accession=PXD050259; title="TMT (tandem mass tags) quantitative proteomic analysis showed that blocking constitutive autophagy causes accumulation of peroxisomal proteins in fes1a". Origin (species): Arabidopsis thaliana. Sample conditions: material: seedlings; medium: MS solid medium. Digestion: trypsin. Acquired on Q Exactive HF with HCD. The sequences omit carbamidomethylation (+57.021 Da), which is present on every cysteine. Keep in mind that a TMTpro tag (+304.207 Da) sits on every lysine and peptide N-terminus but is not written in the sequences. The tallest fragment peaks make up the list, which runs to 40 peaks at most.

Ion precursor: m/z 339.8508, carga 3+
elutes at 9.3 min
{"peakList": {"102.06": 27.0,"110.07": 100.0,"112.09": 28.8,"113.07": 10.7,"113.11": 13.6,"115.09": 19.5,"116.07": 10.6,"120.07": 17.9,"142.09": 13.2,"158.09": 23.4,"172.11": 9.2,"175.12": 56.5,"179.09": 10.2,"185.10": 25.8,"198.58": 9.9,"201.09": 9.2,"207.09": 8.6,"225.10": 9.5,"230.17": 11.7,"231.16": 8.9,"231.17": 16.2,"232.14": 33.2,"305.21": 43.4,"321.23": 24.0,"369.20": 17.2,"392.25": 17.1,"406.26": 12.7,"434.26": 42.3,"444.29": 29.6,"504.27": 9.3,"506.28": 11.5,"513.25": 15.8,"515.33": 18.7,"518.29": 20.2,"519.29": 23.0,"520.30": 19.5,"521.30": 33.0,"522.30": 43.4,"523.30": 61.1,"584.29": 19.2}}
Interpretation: EAGSHGR 0.98
Modifications: only the fixed ones | Error: -1.8 ppm | Cleavages seen: 5 of 6 | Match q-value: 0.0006 | Observed mass: 1016.531 Da
Annotation: immonium H = 110.07; y1 = 175.12; whole tag = 305.21; b1 = 434.26; y2 = 232.14; immonium R-NH3 = 112.09; immonium E = 102.06; y3++ = 185.10; y1-NH3 = 158.09; y6 = 584.29; y3 = 369.20; y5 = 513.25; a1 = 406.26